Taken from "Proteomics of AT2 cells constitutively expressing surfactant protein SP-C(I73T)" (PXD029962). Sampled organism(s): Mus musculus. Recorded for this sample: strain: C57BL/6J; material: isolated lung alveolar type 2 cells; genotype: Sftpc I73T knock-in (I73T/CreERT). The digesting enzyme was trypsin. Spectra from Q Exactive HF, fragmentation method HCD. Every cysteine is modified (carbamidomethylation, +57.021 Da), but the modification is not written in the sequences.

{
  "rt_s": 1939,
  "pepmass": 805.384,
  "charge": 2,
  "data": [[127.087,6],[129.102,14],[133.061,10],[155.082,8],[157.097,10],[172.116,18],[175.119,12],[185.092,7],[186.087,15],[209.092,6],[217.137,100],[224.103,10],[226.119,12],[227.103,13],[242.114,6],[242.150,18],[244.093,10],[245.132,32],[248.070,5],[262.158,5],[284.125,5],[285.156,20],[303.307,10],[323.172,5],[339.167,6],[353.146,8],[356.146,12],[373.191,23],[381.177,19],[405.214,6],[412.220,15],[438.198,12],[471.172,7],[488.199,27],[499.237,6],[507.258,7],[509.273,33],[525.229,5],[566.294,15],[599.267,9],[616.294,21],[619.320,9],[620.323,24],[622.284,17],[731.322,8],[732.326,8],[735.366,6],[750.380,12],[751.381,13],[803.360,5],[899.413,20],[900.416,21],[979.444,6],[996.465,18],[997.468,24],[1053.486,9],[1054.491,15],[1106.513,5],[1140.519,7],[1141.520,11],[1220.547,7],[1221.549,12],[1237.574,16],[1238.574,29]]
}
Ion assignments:
133.06	y1 +N
488.20	y4 +PEE
616.29	y5 +K
731.32	y6 +D
899.41	y8 +PA
996.47	y9 +P
1053.49	y10 +G
1140.52	y11 +S
1237.57	y12 +P
245.13	b2 +ML
373.19	b3 +Q
244.09	y2-H2O
471.17	y4-NH3
599.27	y5-NH3
979.44	y9-NH3
1220.55	y12-NH3
217.14	a2
224.10	int. PSG-H2O
242.11	int. PSG
284.13	int. PAD
323.17	int. GPPA
339.17	int. PSGP
356.15	int. PEE
381.18	int. PPAD
412.22	int. PADK
507.26	int. PSGPPA
509.27	int. PPADK
900.42	y8 M+1
Proposed peptide: MLQPSGPPADKPEEN
Posterior probability: 0.99
PTMs: none
Bonds covered: 10 of 14
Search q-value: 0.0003
From protein: Splicing factor 3B subunit 5 (Sf3b5, Q923D4)
Order taken from the database: M1-L2, P8-A9, P12-E14